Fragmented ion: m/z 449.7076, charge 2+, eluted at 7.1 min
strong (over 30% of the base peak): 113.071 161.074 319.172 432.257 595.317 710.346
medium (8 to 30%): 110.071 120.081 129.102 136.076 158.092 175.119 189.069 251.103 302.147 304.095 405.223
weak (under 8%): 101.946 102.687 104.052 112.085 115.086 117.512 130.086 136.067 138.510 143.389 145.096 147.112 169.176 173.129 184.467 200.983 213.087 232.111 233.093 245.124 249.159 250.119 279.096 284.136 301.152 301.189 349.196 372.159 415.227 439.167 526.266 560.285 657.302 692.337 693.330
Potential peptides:
1. GMDYLGSR [99%]
Calculated monoisotopic mass: 897.4015 Da | Precursor error: -0.9 ppm | Backbone bonds with an ion: 5 of 7 | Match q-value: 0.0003 | Observed mass: 897.401 Da
Peaks accounted for: y6 at 710.35, y5 at 595.32, a2 at 161.07, y4 at 432.26, y3 at 319.17, Y immonium at 136.08, b2 at 189.07, internal-DY-CO at 251.10, y1 at 175.12, b3 at 304.10, y3-NH3 at 302.15, y1-NH3 at 158.09, y6-H2O at 692.34, y4-NH3 at 415.23, internal-DY at 279.10, M immonium at 104.05, y2-NH3 at 245.12, R-NH3 immonium at 112.09

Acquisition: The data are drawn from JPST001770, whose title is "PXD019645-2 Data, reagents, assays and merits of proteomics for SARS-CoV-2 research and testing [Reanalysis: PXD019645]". The digesting enzyme was trypsin. The measurements were made on Orbitrap Fusion Lumos.